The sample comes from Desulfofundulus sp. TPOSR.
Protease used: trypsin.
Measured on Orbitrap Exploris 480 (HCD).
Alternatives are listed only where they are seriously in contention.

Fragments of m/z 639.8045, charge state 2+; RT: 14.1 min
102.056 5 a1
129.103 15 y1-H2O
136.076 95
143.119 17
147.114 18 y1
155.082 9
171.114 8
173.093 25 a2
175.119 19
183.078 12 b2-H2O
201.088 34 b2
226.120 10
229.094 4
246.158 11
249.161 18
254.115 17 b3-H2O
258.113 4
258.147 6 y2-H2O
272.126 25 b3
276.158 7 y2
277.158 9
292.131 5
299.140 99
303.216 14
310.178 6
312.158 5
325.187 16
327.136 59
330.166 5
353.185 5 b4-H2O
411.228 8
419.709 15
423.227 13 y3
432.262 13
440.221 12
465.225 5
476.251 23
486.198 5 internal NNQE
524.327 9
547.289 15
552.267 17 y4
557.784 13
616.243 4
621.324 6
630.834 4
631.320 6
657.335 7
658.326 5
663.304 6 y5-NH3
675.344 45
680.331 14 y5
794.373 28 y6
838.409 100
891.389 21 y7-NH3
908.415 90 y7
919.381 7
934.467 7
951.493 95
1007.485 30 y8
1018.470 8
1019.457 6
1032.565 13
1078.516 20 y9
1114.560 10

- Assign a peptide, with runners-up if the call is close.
  EAAVNNQEFEK (prob. 99%)

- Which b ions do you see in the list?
  b2 and b3.

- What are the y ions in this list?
  y1, y2, y3, y4, y5, y6, y7, y8 and y9.